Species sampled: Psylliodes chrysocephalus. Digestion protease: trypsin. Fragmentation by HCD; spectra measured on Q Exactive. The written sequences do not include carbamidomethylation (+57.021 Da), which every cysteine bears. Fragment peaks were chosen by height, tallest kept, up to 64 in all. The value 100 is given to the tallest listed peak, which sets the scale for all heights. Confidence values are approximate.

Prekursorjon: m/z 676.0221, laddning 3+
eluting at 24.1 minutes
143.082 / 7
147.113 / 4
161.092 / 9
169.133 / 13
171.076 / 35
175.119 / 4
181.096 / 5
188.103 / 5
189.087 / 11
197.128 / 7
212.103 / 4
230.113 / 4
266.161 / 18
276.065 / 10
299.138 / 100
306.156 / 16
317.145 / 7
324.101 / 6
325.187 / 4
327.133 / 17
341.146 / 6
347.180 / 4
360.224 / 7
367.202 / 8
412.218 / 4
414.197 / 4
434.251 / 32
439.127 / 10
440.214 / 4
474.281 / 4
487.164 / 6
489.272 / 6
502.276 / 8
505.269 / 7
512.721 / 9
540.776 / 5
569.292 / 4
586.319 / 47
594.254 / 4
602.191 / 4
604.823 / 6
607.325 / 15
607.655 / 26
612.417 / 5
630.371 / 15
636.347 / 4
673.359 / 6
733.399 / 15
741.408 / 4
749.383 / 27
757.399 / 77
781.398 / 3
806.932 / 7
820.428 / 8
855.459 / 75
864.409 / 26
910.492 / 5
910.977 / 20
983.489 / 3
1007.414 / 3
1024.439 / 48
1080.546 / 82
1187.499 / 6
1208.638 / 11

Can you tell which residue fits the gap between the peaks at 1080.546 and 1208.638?
The gap amounts to 128.092; the matching residue is lysine (K) at residue mass 128.095.

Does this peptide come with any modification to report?
No reportable modification.

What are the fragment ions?
175.119 → y1
489.272 → y4
636.347 → y5
733.399 → y6
367.202 → y6^2
820.428 → y7
983.489 → y8
1080.546 → y9
540.776 → y9^2
1208.638 → y10
604.823 → y10^2
673.359 → y11^2
757.399 → y13^2
806.932 → y14^2
855.459 → y15^2
189.087 → b2
317.145 → b3
414.197 → b4
910.492 → y16-H2O^2
910.977 → y16-NH3^2
171.076 → b2-H2O
299.138 → b3-H2O
161.092 → a2
169.133 → internal PV-CO
197.128 → internal PV
212.103 → internal TQ-H2O
230.113 → internal TQ
266.161 → internal HK
306.156 → internal PAH
325.187 → internal QPV
434.251 → internal PAHK
502.276 → internal PVPAH
630.371 → internal PVPAHK

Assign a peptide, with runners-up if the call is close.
{"STQPVPAHKPYSPFQVSR": 0.99}